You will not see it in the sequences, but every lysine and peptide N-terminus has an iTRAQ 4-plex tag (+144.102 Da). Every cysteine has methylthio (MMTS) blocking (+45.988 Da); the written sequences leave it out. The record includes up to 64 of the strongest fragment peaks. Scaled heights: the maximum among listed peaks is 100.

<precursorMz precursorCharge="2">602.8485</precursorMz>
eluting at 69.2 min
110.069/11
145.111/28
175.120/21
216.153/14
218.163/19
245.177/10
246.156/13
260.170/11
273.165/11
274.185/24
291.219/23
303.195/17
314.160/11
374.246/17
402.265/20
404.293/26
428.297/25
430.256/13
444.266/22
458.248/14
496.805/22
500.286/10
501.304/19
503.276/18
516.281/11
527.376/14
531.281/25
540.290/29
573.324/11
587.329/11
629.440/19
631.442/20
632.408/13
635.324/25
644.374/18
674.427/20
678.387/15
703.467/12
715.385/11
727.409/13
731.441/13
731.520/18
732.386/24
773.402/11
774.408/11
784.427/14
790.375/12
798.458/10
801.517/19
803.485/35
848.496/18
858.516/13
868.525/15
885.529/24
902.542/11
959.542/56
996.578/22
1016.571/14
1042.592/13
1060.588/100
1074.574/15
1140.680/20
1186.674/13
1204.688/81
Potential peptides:
1. TGVEITITAR [0.99]
PTMs: only the fixed ones; Monoisotopic mass: 1203.6945 Da; Precursor error: -10.0 ppm; Intensity explained: 20%; Protein match: Integration host factor subunit alpha (ihfA, A0A2W1K1R2); Position in protein: 67-76; Organism: Acidithiobacillus ferrooxidans; Residues the ladder does not order: V3-E4, T6-I7
Ions assigned: 145.111 = cleaved tag, 175.120 = y1, 218.163 = a1, 246.156 = b1, 374.246 = a3, 531.281 = b4, 644.374 = b5, 674.427 = y6, 727.409 = b6-H2O, 858.516 = b7, 902.542 = y8, 959.542 = b8

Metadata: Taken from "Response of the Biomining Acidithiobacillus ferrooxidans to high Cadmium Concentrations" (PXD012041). The sample is from Acidithiobacillus ferrooxidans ATCC 53993. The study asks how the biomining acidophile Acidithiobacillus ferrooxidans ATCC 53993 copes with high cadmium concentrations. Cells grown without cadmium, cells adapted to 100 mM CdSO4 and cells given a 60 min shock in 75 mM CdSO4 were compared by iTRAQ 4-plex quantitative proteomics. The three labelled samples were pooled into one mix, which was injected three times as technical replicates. Recorded for this sample: strain: ATCC 53993; material: cells; itraq mix: control (114), adapted to 100 mM CdSO4 (115), 60 min shock in 75 mM CdSO4 (116). Peptides were generated by digestion with trypsin. Instrument: TripleTOF 5600.